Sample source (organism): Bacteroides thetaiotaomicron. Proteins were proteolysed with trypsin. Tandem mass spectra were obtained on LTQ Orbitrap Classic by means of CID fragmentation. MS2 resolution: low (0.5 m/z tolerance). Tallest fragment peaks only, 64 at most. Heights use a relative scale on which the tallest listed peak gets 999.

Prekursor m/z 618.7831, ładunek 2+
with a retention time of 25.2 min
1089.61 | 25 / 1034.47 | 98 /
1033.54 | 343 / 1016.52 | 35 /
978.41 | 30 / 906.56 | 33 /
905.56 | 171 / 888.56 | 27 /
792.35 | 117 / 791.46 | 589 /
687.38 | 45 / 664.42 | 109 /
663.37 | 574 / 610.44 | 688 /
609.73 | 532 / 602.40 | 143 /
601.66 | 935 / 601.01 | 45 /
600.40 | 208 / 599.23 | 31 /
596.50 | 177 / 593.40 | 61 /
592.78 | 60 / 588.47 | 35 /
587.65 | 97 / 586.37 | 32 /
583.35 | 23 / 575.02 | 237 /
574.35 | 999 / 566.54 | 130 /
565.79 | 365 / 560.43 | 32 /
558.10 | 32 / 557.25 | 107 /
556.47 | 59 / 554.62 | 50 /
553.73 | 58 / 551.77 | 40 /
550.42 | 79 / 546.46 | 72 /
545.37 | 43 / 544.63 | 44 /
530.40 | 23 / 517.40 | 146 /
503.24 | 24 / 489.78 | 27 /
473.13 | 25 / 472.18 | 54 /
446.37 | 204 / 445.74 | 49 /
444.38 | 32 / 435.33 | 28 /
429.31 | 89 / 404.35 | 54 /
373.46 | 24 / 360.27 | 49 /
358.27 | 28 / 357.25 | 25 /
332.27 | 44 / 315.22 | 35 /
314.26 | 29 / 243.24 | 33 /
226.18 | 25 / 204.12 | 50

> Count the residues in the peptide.
10 residues in total.

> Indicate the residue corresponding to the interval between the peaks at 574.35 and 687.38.
The spacing of 113.03 matches leucine or isoleucine (L/I), whose residue mass is 113.08.

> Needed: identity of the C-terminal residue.
A (alanine).

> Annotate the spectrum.
y(2) +NA at 204.12, y(3) +Q at 332.27, y(4) +N at 446.37, y(5) +Q at 574.35, y(6) +I at 687.38, b(3) +RDY at 435.33, b(4) +D at 550.42, b(5) +I at 663.37, b(6) +Q at 791.46, b(7) +N at 905.56, b(8) +Q at 1033.54, b(8)²⁺ at 517.40, y(3)-H2O at 314.26, y(3)-NH3 at 315.22, y(4)-NH3 at 429.31, y(5)-NH3 at 557.25, b(7)-NH3 at 888.56, b(8)-NH3 at 1016.52, precursor-H2O²⁺ at 609.73, y(5)-NH3 isotope at 558.10, b(5) isotope at 664.42, b(6) isotope at 792.35, b(7) isotope at 906.56, b(8) isotope at 1034.47

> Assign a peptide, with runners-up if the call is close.
RDYDIQNQNA
Chance of being right: 0.99
Other candidates: none